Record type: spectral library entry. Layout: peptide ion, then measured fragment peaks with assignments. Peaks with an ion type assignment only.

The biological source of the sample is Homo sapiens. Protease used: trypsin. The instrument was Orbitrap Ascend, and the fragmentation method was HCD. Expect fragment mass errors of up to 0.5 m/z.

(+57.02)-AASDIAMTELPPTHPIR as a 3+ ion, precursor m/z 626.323
172.13 198 a2
200.13 78 b2
385.24 166 y3
402.15 136 b4
515.32 73 b5
522.38 67 y4
586.25 116 b6
681.78 64 y12++
717.49 73 b7
720.49 194 y6
800.47 127 y7-NH3
817.53 999 y7
818.59 192 y7 isotope
930.55 93 y8
1059.50 72 y9
1160.60 121 y10
1291.81 62 y11
P(correct): 85%

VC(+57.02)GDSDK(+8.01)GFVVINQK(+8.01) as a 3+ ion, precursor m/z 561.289
199.12 713 y3++
259.97 249 b2
266.14 255 y2-NH3
414.27 233 b8++
510.27 260 y4
609.35 425 y5
610.32 202 y5 isotope
683.75 245 y12++
708.56 344 y6
711.77 999 y13++
791.94 872 y14++
974.32 192 b9
P(correct): 99%

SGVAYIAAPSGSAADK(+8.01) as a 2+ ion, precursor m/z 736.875
136.05 119 immonium Y
244.19 152 b3
270.08 73 y2
315.18 196 b4
341.25 60 y3
450.18 186 a5
460.25 118 b5-H2O
478.23 251 b5
556.38 59 y6
591.41 98 b6
634.46 67 a7
662.38 54 b7
684.37 729 y15-H2O++
722.53 80 y8-H2O
728.15 67 prec-H2O++
740.40 879 y8
741.38 63 y8 isotope
811.48 511 y9
882.49 999 y10
995.53 437 y11
1158.56 300 y12
1229.70 113 y13
P(correct): 99%